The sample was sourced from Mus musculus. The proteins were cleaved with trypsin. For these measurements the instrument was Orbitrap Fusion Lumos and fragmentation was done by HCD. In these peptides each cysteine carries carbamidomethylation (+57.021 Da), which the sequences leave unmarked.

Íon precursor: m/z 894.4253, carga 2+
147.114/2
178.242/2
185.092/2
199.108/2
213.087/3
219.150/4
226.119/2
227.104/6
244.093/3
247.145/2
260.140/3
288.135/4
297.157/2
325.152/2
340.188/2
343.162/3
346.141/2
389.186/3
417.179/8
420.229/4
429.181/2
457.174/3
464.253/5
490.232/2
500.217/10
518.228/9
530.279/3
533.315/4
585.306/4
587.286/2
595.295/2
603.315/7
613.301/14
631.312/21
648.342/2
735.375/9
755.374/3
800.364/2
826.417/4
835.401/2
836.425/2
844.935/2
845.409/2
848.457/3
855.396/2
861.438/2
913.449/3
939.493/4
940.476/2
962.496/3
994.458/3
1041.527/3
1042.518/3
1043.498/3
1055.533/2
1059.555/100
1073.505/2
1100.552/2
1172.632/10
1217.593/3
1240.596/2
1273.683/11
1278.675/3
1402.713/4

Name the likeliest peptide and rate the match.
1) AS[Phospho]FETLPNISDLCLK [very high]

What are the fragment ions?
  147.114 y1
  420.229 y3
  533.315 y4
  648.342 y5
  735.375 y6
  848.457 y7
  962.496 y8
  1059.555 y9
  530.279 y9²⁺
  1172.632 y10
  1273.683 y11
  1402.713 y12
  1041.527 y9-H2O
  288.135 b3-H3PO4
  417.179 b4-H3PO4
  518.228 b5-H3PO4
  631.312 b6-H3PO4
  1042.518 b10-H3PO4

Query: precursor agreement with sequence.
The calculated m/z comes out at 894.4179, for an error of +8.3 ppm.